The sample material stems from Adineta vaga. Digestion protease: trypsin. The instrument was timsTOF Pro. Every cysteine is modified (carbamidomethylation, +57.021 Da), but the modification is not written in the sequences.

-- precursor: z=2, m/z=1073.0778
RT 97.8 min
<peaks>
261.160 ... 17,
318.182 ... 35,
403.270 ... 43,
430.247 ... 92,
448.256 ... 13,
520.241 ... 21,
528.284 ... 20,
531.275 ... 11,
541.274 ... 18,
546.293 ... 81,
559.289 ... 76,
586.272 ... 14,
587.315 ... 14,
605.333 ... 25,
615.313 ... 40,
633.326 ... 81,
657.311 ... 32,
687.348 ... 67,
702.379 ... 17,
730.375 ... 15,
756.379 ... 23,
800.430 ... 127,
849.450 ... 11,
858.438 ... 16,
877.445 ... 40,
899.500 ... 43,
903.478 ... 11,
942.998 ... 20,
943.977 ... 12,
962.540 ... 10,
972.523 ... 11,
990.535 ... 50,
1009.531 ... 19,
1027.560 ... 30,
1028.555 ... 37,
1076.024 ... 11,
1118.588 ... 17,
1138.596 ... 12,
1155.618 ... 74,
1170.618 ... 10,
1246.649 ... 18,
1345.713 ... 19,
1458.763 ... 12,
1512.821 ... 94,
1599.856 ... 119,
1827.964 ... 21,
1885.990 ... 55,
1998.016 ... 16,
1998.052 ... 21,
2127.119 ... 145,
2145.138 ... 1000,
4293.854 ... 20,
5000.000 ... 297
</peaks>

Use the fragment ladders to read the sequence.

The 2+ precursor ion, m/z 1073.0778, has neutral mass 2144.141 Da.

The y series is read from the C-terminus and starts from water plus a proton (19.018):
y? 430.247: +411.229 = residues not identified by this step
y? 559.289: +129.042 = E
y? 687.348: +128.059 = Q
y? 800.430: +113.082 = L/I
y? 899.500: +99.070 = V
y? 1027.560: +128.060 = Q
y? 1155.618: +128.058 = Q
y? 1512.821: +357.203 = residues not identified by this step
y? 1599.856: +87.035 = S
y? 1827.964: +228.108 = a gap that could be D + L/I, or E + V, or M + P
From the last y ion up to MH+: 317.18 = residues not identified by this step

b series, reading in from the N-terminus, initial value a proton (1.007):
b2 261.160: +260.153 = a gap that could be F + L/I
b3 318.182: +57.022 = G
b5 546.293: +228.111 = a gap that could be D + L/I, or E + V, or M + P
b6 633.326: +87.033 = S
b7 730.375: +97.049 = P
b8 877.445: +147.070 = F
b9 990.535: +113.090 = L/I
b10 1118.588: +128.053 = Q
b11 1246.649: +128.061 = Q
b12 1345.713: +99.064 = V

Reading, N- to C-terminus: {260.153}G{228.111}SPFLQQVLQE{411.229} (unresolved stretches are given as masses). L is written for L/I.

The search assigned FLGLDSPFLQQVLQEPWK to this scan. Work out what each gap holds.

The gap of 260.153 is FL, calculated 260.152.
The gap of 228.111 is LD, calculated 228.111.
The gap of 411.229 is PWK, calculated 411.227.
Peptide mass: 2144.131 Da (calculated).

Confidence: high, 99%
What each peak is: 430.247 y3 | 559.289 y4 | 687.348 y5 | 800.430 y6 | 899.500 y7 | 1027.560 y8 | 1155.618 y9 | 1512.821 y12 | 1599.856 y13 | 1827.964 y15 | 942.998 y16^2+ | 261.160 b2 | 318.182 b3 | 546.293 b5 | 633.326 b6 | 730.375 b7 | 877.445 b8 | 990.535 b9 | 1118.588 b10 | 1246.649 b11 | 1345.713 b12 | 541.274 y4-H2O | 1138.596 y9-NH3 | 528.284 b5-H2O | 615.313 b6-H2O | 972.523 b9-H2O | 605.333 a6 | 702.379 a7 | 849.450 a8 | 962.540 a9 | 2145.138 p | 1028.555 y8 isotope